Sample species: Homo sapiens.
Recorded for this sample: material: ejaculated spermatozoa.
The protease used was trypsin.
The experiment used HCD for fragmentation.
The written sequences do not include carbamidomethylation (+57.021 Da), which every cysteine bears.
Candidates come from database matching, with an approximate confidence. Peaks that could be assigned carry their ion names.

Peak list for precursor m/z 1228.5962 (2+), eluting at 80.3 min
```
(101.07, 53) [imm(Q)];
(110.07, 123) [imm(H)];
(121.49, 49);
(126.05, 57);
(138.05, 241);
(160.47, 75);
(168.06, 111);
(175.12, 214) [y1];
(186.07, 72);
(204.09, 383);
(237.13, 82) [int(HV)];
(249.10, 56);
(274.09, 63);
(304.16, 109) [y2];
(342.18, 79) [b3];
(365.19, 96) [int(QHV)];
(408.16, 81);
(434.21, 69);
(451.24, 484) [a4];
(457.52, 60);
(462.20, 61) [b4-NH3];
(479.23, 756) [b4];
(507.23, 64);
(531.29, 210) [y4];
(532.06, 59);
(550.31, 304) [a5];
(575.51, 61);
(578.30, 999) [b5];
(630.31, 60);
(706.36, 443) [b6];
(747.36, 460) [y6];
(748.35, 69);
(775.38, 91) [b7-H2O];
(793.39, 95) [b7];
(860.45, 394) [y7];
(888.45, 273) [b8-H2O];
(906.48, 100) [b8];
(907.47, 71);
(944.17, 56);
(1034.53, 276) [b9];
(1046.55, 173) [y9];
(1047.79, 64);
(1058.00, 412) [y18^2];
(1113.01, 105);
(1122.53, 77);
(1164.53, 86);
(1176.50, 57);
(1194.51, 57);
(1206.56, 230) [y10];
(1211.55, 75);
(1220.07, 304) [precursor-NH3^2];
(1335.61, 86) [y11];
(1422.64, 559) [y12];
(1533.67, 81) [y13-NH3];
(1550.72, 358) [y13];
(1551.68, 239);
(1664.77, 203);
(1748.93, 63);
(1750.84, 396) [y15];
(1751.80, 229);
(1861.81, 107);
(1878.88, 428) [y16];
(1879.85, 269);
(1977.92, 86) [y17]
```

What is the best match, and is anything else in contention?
{"VNQHVQSLQSECSVLSENLER": "99%"}

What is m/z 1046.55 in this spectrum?
The ion observed at m/z 1046.55 is y9. It represents the last 9 residues (SVLSENLER), charge 1+.

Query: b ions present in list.
b3, b4, b5, b6, b7, b8 and b9.

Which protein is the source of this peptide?
Testis-specific serine kinase substrate (TSKS, Q9UJT2), residues 157 to 177.